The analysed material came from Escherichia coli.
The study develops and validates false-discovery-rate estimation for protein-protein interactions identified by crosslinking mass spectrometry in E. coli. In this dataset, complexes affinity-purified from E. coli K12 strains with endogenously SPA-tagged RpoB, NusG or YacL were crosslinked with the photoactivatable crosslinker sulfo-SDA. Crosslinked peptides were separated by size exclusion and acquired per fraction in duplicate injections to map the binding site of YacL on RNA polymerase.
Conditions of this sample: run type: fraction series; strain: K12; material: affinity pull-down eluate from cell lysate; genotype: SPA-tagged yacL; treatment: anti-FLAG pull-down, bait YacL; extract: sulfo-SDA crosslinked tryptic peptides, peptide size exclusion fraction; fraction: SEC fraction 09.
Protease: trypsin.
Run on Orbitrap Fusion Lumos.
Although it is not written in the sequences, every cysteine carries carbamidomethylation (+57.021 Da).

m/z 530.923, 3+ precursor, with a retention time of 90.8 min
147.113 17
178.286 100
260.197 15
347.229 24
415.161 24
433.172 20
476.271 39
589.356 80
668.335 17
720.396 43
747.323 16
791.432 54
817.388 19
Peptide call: ESFSMFAAMLESLK (very strong, 99%)
Mods: none; Formula: C71H111N15O22S2; Theoretical neutral mass: 1589.7470 Da; Bond coverage: 7 of 13; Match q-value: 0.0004; Neutral mass: 1589.747 Da; Order taken from the database: E1-A7
Ion assignments:
147.113 → y1
260.197 → y2
347.229 → y3
433.172 → b4-H2O
476.271 → y4
589.356 → y5
720.396 → y6
791.432 → y7